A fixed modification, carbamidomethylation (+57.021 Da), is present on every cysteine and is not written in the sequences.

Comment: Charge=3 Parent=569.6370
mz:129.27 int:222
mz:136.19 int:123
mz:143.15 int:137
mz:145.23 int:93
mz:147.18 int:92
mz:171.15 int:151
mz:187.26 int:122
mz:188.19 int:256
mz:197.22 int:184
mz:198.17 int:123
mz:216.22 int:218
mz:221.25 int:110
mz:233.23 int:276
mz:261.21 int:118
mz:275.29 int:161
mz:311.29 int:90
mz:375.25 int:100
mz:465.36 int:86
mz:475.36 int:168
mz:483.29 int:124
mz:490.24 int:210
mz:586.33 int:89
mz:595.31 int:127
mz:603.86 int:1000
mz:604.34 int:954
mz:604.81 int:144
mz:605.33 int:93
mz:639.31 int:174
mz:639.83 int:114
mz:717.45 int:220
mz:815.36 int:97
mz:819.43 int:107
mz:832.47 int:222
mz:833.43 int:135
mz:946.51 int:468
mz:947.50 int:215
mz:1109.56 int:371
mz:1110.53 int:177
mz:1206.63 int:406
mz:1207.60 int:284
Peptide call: NTLTAPYNDLETVKK, near certain
Formula: C75H123N19O26
Theoretical neutral mass: 1705.8887 Da
Bond coverage: 11 of 14
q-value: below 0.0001
Protein: Glutamate-1-semialdehyde 2,1-aminomutase (hemL, Q110Z9)
Precursor neutral mass: 1705.889 Da
Labelled peaks: [(136.19, "immonium Y"), (147.18, "y1"), (216.22, "b2"), (275.29, "y2"), (475.36, "y4"), (483.29, "b5-H2O"), (586.33, "y5-H2O"), (595.31, "y10-NH3^2+ or y10-H2O^2+"), (603.86, "y10^2+"), (604.34, "y5"), (639.31, "y11^2+"), (717.45, "y6"), (832.47, "y7"), (833.43, "y7 13C"), (946.51, "y8"), (947.50, "y8 13C"), (1109.56, "y9"), (1110.53, "y9 13C"), (1206.63, "y10"), (1207.60, "y10 13C")]

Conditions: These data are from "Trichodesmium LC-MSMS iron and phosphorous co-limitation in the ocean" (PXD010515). The sample originates from Trichodesmium erythraeum IMS101. Conditions of this sample: strain: IMS101. Proteins were proteolysed with trypsin. The measurements were made on Orbitrap Fusion. Low-resolution MS/MS; allow 0.5 m/z on fragment masses.